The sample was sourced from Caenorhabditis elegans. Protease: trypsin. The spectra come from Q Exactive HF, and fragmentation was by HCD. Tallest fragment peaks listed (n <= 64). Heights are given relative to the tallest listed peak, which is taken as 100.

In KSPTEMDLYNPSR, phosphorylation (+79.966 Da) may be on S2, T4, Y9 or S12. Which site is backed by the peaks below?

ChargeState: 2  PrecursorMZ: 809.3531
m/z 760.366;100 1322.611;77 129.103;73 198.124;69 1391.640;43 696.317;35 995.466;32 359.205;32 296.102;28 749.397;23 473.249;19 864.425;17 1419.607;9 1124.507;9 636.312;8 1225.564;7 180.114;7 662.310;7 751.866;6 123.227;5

b2 at 296.102, y10 at 1225.564 and y11 at 1322.611 will fit S2 but will not fit T4. Ion evidence (b2 at 296.102, y8 at 995.466 and y11 at 1322.611) fits S2, not Y9. Modification at S2 explains y3 at 359.205, y8 at 995.466 and y11 at 1322.611; modification at S12 does not. The site is S2: KS[+79.9663]PTEMDLYNPSR.

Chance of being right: 99%
Fragment ions: 359.205 -> y3; 473.249 -> y4; 636.312 -> y5; 749.397 -> y6; 864.425 -> y7; 995.466 -> y8; 1124.507 -> y9; 1225.564 -> y10; 1322.611 -> y11; 296.102 -> b2; 1391.640 -> y12-H3PO4; 696.317 -> y12-H3PO4++; 198.124 -> b2-H3PO4; 760.366 -> p-H3PO4++